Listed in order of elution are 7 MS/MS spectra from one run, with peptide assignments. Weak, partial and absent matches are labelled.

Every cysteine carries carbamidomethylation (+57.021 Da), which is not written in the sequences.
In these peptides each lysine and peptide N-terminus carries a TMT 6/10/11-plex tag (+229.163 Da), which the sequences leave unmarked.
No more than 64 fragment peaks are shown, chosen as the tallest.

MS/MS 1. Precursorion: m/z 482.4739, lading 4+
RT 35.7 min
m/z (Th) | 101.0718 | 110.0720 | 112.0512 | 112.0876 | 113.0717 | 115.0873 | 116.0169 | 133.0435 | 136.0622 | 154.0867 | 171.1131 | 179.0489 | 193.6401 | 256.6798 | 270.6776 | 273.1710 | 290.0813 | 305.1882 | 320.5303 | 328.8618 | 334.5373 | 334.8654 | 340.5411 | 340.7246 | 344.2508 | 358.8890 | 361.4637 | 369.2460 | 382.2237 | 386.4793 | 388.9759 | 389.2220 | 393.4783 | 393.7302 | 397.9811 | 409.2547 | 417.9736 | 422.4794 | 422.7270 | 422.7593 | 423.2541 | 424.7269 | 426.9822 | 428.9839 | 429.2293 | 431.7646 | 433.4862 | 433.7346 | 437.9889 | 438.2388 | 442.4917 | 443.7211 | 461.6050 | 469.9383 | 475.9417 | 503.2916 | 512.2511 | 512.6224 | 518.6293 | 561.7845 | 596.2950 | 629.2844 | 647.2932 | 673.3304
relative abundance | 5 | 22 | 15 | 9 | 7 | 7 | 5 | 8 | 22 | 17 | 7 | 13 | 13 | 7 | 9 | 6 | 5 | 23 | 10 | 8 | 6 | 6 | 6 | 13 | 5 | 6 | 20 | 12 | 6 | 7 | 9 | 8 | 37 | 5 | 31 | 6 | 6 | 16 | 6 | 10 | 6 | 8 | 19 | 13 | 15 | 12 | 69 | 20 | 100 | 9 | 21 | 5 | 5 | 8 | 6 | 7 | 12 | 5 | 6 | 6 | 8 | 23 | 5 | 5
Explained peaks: y1 at 179.0489; y5 at 647.2932; b1^2+ at 193.6401; b3^2+ at 270.6776; y2-NH3 at 290.0813; y5-H2O at 629.2844; y7-H3PO4^2+ at 443.7211; y8-H3PO4^2+ at 512.2511; y9-H3PO4^2+ at 561.7845; b4-H3PO4^2+ at 305.1882; b6-H3PO4^2+ at 423.2541; immonium Q at 101.0718; immonium H at 110.0720; immonium R-NH3 at 112.0876; immonium C(cam) at 133.0435
ID: RPGS(ph)VHRT(ph)PSRQC 0.85; alternatively RPGS(ph)VHRTPS(ph)RQC 0.10
Too few site-determining ions to place the modification firmly.
Backbone bonds with an ion: 4 of 12
Protein match: Muscarinic acetylcholine receptor M1 (Chrm1, P12657)
Location: 448-460
Observed mass: 1925.866 Da

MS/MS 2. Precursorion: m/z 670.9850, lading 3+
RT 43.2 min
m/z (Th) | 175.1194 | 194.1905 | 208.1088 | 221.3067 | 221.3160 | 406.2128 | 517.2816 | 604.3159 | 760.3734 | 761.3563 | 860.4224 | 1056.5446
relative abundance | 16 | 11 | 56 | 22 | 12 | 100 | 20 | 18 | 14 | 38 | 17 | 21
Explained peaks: y1 at 175.1194; y7 at 761.3563; y8 at 860.4224; y10 at 1056.5446; b3 at 517.2816; b4 at 604.3159; b6-H3PO4 at 760.3734
ID: SEASSS(ph)PPVVTSSSHSR 0.70; alternatively SEASS(ph)SPPVVTSSSHSR 0.15
Too few site-determining ions to place the modification firmly.
Protein match: Transcription factor SOX-2 (Sox2, P48432)
Location: 248-264
Observed mass: 2009.933 Da

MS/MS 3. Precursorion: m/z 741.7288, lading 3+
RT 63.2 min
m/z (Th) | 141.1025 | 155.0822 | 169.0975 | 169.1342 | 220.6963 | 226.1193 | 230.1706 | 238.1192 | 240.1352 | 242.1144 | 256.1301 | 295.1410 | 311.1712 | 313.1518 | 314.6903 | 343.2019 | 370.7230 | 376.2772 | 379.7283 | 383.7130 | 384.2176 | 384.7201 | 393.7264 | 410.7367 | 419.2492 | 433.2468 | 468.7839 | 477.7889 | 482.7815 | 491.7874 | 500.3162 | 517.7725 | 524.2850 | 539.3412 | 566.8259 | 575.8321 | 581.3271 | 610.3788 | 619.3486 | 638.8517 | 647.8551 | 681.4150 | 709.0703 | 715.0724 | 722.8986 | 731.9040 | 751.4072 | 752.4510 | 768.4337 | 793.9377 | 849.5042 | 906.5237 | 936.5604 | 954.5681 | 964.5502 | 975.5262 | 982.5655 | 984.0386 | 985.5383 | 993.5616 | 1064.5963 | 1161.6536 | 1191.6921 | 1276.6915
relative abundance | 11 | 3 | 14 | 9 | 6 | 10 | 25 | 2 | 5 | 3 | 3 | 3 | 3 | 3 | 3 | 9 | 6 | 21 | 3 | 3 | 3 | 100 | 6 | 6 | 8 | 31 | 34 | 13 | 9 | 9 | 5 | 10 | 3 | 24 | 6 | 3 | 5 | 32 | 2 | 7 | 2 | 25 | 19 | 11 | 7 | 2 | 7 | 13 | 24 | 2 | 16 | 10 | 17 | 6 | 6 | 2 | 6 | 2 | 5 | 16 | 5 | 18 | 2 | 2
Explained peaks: y1 at 376.2772; y2 at 539.3412; y3 at 610.3788; y4 at 681.4150; y5 at 752.4510; y6 at 849.5042; y7 at 906.5237; y8 at 993.5616; y9 at 1064.5963; y10 at 1161.6536; y10^2+ at 581.3271; b2 at 500.3162; b3^2+ at 314.6903; b4^2+ at 343.2019; y9-NH3^2+ at 524.2850; b5-H3PO4 at 768.4337; b5-H3PO4^2+ at 384.7201; b6-H3PO4^2+ at 433.2468; b7-H3PO4 at 964.5502; b7-H3PO4^2+ at 482.7815; b9-H3PO4^2+ at 566.8259; b11-H3PO4 at 1276.6915; b11-H3PO4^2+ at 638.8517; b13-H3PO4^2+ at 722.8986; b15-H3PO4^2+ at 793.9377; parent-H3PO4^3+ at 709.0703; internal-PA-CO at 141.1025; internal-GP at 155.0822; internal-PA at 169.0975; internal-GPA at 226.1193; internal-PAS-H2O at 238.1192; internal-PAA at 240.1352; internal-SGP at 242.1144; internal-PAS at 256.1301; internal-PAAA at 311.1712; internal-PASG at 313.1518; cleaved tag at 230.1706
ID: NRQGT(ph)PVPASGPAAAYK 0.99
Backbone bonds with an ion: 13 of 16
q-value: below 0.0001
Protein match: Voltage-dependent R-type calcium channel subunit alpha-1E (Cacna1e, Q61290)
Location: 25-41
Observed mass: 2222.165 Da

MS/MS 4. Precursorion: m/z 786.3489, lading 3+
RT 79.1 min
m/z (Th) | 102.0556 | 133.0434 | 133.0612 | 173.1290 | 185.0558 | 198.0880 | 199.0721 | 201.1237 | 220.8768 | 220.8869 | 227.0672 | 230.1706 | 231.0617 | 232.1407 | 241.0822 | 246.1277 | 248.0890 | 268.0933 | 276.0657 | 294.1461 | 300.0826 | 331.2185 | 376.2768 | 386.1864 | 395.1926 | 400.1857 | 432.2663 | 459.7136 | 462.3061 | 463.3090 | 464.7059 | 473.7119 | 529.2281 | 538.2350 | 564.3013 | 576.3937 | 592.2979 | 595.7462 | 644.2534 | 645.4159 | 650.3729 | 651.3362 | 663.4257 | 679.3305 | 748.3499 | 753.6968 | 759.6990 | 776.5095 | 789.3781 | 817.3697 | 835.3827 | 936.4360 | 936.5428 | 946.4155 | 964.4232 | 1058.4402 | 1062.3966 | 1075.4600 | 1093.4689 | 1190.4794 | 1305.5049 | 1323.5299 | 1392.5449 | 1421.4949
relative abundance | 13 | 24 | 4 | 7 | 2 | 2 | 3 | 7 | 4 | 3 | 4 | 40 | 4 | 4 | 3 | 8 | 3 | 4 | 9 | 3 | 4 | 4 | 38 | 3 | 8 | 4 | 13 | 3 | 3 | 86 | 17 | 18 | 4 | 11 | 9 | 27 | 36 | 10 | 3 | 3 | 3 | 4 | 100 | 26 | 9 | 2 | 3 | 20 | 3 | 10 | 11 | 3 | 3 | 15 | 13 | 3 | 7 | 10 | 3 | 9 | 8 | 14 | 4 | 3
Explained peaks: y1 at 376.2768; y2 at 463.3090; y3 at 576.3937; y4 at 663.4257; y5 at 776.5095; y6 at 936.5428; b1 at 331.2185; b2 at 432.2663; b3 at 592.2979; b4 at 679.3305; b7 at 1062.3966; b10 at 1421.4949; y4-H2O at 645.4159; b5-H3PO4 at 748.3499; b6-H3PO4 at 835.3827; b7-H3PO4 at 964.4232; b8-H3PO4 at 1093.4689; b10-H3PO4 at 1323.5299; a3 at 564.3013; a4 at 651.3362; parent-H3PO4^3+ at 753.6968; internal-IS-CO at 173.1290; internal-IS at 201.1237; internal-DD at 231.0617; internal-DC at 276.0657; immonium E at 102.0556; immonium C(cam) at 133.0434; cleaved tag at 230.1706
ID: TTCSS(ph)SEEDDCISLSK 0.65; alternatively TTCSSS(ph)EEDDCISLSK 0.30
Too few site-determining ions to place the modification firmly.
Protein match: Mitochondrial fission regulator 1-like (Mtfr1l, Q9CWE0)
Location: 217-232
Observed mass: 2356.025 Da

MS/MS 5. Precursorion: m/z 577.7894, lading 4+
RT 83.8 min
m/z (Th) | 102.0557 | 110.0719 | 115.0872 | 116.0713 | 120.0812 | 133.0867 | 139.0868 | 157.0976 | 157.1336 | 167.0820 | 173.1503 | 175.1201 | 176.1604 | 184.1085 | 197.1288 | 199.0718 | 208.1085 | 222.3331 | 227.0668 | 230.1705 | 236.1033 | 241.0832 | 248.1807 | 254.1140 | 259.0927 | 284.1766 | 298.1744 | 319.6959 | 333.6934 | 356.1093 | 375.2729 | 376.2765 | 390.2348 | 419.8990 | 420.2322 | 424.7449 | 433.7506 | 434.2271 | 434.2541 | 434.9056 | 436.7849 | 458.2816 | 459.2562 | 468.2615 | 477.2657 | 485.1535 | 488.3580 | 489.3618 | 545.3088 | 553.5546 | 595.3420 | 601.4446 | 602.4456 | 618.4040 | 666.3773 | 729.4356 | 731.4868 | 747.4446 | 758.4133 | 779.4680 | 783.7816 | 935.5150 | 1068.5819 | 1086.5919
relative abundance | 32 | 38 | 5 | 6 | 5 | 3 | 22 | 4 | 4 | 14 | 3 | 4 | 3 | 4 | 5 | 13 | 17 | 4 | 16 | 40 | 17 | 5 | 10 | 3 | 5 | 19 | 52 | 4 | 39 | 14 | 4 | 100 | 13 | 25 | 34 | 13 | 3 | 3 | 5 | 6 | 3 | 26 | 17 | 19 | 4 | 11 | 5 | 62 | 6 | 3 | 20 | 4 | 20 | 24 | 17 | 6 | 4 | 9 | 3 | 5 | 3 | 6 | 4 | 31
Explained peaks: y1 at 376.2765; y2 at 489.3618; y3 at 618.4040; y4 at 747.4446; b2 at 458.2816; b3 at 595.3420; b3^2+ at 298.1744; b4 at 666.3773; b4^2+ at 333.6934; b5 at 779.4680; b5^2+ at 390.2348; b6^2+ at 433.7506; y4-H2O at 729.4356; b6-H2O^2+ at 424.7449; b7-H3PO4 at 935.5150; b7-H3PO4^2+ at 468.2615; internal-EE-H2O at 241.0832; internal-EE at 259.0927; immonium E at 102.0557; immonium H at 110.0719; cleaved tag at 230.1705
ID: LDHALSS(ph)PSSPCEEIK 0.40; alternatively LDHALSSPSS(ph)PCEEIK 0.30; alternatively LDHALS(ph)SPSSPCEEIK 0.20; alternatively LDHALSSPS(ph)SPCEEIK 0.05
Too few site-determining ions to place the modification firmly.
Protein match: Phytanoyl-CoA hydroxylase-interacting protein-like (Phyhipl, Q8BGT8)
Location: 6-21
Observed mass: 2307.128 Da

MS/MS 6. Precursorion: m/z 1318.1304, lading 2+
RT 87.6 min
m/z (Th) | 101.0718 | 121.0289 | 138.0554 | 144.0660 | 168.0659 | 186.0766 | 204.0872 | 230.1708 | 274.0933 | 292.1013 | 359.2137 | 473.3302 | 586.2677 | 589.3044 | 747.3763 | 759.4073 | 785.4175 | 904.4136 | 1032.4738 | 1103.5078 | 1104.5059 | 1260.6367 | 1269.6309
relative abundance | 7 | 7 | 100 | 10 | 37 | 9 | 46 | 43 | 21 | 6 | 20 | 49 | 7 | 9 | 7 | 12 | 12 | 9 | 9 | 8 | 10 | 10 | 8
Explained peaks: y2 at 473.3302; b1 at 359.2137; b3 at 589.3044; b6 at 904.4136; b7 at 1032.4738; b8 at 1103.5078; immonium Q at 101.0718; cleaved tag at 230.1708; b8 M+1 at 1104.5059
ID: ETEGEEQAQYLQVTS(ph)CPK 0.45; alternatively ETEGEEQAQYLQVT(ph)SCPK 0.30; alternatively ETEGEEQAQY(ph)LQVTSCPK 0.10
Too few site-determining ions to place the modification firmly.
Protein match: Potassium voltage-gated channel subfamily A member 2 (Kcna2, P63141)
Location: 420-437
Observed mass: 2634.246 Da

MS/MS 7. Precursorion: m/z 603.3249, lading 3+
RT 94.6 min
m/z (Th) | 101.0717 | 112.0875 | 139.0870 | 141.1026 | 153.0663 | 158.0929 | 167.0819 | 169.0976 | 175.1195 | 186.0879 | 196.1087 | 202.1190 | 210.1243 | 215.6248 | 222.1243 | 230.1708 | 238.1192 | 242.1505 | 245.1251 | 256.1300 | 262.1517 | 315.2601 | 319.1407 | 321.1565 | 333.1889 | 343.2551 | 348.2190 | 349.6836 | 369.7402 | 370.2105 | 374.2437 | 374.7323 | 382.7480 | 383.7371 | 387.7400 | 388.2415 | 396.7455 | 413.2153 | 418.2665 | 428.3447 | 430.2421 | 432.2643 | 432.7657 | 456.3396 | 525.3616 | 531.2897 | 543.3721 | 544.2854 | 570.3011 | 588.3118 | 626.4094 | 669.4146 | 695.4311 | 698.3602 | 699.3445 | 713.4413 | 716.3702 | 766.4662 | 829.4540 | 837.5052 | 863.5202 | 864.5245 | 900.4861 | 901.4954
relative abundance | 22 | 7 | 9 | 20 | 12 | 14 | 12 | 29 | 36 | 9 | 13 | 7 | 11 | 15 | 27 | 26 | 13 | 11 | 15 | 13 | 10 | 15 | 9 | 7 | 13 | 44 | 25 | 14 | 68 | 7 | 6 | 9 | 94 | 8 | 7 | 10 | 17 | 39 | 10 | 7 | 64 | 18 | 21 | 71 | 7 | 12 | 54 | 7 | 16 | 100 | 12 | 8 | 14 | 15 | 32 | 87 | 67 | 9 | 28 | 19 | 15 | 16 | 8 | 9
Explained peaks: y1 at 175.1195; y2 at 262.1517; y3 at 333.1889; y4 at 430.2421; y4^2+ at 215.6248; y5 at 531.2897; y6 at 588.3118; y7 at 716.3702; y8 at 829.4540; y9 at 900.4861; b1 at 343.2551; b2 at 456.3396; b3 at 543.3721; y1-NH3 at 158.0929; y2-NH3 at 245.1251; y4-NH3 at 413.2153; y6-H2O at 570.3011; y7-H2O at 698.3602; y7-NH3 at 699.3445; y7-H2O^2+ at 349.6836; b3-H2O at 525.3616; b4-H2O at 626.4094; b5-H3PO4 at 713.4413; a1 at 315.2601; a2 at 428.3447; internal-PA-CO at 141.1026; internal-PA at 169.0976; internal-QG at 186.0879; internal-GTP-H2O at 238.1192; internal-LQ at 242.1505; internal-GTP at 256.1300; internal-ALQG at 370.2105; immonium Q at 101.0717; immonium R-NH3 at 112.0875; cleaved tag at 230.1708; y9 M+1 at 901.4954
ID: LLSTS(ph)PALQGTPASR 0.80; alternatively LLST(ph)SPALQGTPASR 0.15
Too few site-determining ions to place the modification firmly.
Protein match: Neurochondrin (Ncdn, Q9Z0E0)
Location: 579-593
Observed mass: 1806.953 Da

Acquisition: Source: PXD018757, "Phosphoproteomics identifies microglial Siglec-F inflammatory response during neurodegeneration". The sample originates from Mus musculus. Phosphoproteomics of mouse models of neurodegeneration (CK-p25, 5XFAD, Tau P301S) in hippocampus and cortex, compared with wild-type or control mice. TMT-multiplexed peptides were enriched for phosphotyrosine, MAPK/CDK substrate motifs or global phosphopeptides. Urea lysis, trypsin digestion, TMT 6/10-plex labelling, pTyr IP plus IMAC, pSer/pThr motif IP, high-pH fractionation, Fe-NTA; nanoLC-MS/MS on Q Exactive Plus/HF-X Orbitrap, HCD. The sample: method: TMT labelled, phosphopeptide enrichment, LC-MS/MS. The enzyme used for digestion was trypsin. The spectra were recorded with HCD fragmentation.